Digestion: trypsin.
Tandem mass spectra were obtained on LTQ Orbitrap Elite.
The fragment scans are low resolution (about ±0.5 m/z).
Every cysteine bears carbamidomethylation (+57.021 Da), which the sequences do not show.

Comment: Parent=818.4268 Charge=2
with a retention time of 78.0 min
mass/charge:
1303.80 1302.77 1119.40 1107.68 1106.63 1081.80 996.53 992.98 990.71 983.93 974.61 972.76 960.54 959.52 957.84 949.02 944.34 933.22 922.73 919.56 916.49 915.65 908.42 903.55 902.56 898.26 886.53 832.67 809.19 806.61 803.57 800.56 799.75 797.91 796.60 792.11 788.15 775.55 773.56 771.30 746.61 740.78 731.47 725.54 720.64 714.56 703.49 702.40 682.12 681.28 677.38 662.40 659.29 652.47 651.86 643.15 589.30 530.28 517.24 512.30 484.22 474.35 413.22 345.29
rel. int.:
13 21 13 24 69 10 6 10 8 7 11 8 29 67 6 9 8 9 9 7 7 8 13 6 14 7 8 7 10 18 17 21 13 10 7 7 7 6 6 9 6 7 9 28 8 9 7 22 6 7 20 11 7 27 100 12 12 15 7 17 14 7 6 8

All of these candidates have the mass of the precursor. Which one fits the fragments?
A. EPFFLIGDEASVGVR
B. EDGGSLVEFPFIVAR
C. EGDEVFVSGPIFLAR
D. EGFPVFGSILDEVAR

Option D, EGFPVFGSILDEVAR. Count the b and y ions that match: 4 for A, 2 for B, 6 for C and 12 for D.

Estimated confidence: fairly high, 90%
Fragment ions:
  345.29 y3
  413.22 b4-H2O
  474.35 y4
  512.30 b5-H2O
  530.28 b5
  589.30 y5
  651.86 y12 2+
  659.29 b6-H2O
  677.38 b6
  702.40 y6
  703.49 y6 13C
  725.54 y13 2+
  902.56 y8
  903.55 y8 13C
  959.52 y9
  960.54 y9 13C
  1106.63 y10
  1107.68 y10 13C
  1302.77 y12
  1303.80 y12 13C